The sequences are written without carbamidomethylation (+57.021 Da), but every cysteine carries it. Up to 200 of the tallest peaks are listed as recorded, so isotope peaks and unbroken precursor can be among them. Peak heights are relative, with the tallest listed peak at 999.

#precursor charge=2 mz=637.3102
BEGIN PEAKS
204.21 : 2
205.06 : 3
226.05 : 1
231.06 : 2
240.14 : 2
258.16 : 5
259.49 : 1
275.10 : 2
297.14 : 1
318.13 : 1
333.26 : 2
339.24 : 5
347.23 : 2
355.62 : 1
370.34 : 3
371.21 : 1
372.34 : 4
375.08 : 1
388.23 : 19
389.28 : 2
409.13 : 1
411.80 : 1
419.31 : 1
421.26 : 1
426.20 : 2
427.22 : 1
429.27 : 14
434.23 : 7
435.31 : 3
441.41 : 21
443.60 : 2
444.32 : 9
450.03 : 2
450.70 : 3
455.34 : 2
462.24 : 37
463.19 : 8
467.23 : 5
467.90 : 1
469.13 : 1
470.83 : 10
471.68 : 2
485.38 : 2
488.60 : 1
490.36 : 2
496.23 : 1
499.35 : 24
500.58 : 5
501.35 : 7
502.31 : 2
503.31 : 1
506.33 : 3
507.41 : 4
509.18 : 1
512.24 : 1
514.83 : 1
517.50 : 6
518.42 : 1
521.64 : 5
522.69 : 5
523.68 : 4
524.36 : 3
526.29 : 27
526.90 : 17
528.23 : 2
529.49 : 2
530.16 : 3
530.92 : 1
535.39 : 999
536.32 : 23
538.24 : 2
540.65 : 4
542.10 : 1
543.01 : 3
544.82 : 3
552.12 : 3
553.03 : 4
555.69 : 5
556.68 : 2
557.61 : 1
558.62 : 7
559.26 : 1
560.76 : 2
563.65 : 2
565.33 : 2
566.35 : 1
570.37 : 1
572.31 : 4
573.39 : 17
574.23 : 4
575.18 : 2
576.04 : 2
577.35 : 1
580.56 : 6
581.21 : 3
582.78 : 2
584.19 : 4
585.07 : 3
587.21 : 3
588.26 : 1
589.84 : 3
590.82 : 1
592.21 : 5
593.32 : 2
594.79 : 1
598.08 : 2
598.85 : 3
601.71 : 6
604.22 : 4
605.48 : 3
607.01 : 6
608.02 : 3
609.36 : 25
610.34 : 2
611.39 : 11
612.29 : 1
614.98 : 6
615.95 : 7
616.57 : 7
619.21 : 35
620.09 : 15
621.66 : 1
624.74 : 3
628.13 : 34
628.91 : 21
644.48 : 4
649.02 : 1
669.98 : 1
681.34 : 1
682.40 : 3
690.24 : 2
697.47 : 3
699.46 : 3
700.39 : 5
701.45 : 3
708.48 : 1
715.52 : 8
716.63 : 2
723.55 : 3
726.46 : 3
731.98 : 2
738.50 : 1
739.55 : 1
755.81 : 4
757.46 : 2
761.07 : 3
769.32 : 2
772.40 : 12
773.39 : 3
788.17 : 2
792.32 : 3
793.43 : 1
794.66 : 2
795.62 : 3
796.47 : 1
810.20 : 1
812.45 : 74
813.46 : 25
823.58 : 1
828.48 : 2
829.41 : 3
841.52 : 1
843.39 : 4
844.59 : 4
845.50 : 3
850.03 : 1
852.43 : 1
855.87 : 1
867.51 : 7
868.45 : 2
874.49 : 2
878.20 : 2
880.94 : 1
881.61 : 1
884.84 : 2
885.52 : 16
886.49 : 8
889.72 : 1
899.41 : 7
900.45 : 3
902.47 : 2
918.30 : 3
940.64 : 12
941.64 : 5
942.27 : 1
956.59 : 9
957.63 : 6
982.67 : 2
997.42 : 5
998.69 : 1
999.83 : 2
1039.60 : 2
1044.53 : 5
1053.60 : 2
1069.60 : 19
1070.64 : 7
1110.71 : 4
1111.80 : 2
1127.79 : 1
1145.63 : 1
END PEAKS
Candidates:
* GFP(ox)GSP(ox)GNVGPAGK: 0.35
* another sequence or form: 0.65
Precursor neutral mass: 1272.606 Da
Interpreted peaks:
m/z 441.41: y10-H2O(2+)
m/z 462.24: b5
m/z 463.19: b5 iso1
m/z 526.29: y12-H2O(2+)
m/z 535.39: y12(2+)
m/z 812.45: y9
m/z 813.46: y9 iso1

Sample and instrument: This one is from Sus scrofa domesticus. Recorded for this sample: material: decellularized breast fatty tissue extracellular matrix. Proteins were proteolysed with trypsin. Tandem mass spectra were obtained on LTQ Orbitrap Elite. Fragment m/z values are accurate only to about 0.5.